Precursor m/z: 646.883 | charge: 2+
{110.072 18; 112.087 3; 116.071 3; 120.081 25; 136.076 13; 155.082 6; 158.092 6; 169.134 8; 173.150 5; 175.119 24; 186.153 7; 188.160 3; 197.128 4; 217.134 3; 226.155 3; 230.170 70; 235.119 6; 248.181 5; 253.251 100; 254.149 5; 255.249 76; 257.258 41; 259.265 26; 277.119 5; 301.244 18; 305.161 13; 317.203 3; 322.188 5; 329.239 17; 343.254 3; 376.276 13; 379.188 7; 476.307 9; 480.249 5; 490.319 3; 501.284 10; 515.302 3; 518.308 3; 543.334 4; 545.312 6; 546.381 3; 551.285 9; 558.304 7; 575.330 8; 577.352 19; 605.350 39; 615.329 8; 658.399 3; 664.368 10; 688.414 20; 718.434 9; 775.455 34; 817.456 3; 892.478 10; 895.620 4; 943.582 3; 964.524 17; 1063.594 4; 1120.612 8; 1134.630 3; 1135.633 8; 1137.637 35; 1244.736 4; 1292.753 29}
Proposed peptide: [TMT6plex]-VFEIGPVFR (99%)
Modifications: a TMT 6/10/11-plex tag on the N-terminus | Chemical formula: C60[13C]4H98N13[15N]O14 | Calculated monoisotopic mass: 1291.7491 Da | Bond coverage: 7 of 8 | Protein: aspartate--tRNA ligase (KIW84_060721, A0A9D4W273) | Position in protein: 302-310 | Taxon: Pisum sativum | Measured neutral mass: 1291.751 Da | Residues the ladder does not order: P6-V7
Interpreted peaks: 112.087 -> Imm-R-NH3 | 120.081 -> Imm-F | 158.092 -> y1-NH3+ | 175.119 -> y1+ | 230.170 -> whole tag | 254.149 -> GPV internal | 301.244 -> a1+ | 305.161 -> y2-NH3+ | 322.188 -> y2+ | 329.239 -> b1+ | 476.307 -> b2+ | 501.284 -> y4-NH3+ | 518.308 -> y4+ | 558.304 -> y5-NH3+ | 575.330 -> y5+ | 577.352 -> a3+ | 605.350 -> b3+ | 688.414 -> y6+ | 718.434 -> b4+ | 775.455 -> b5+ | 817.456 -> y7+ | 964.524 -> y8+ | 1292.753 -> p+

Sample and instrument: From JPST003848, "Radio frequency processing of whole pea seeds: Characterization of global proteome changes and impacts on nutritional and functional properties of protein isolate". Species sampled: Lathyrus oleraceus subsp. oleraceus. Sample details: material: seed protein isolate. Digestion of the proteins employed trypsin. Instrument: Q Exactive.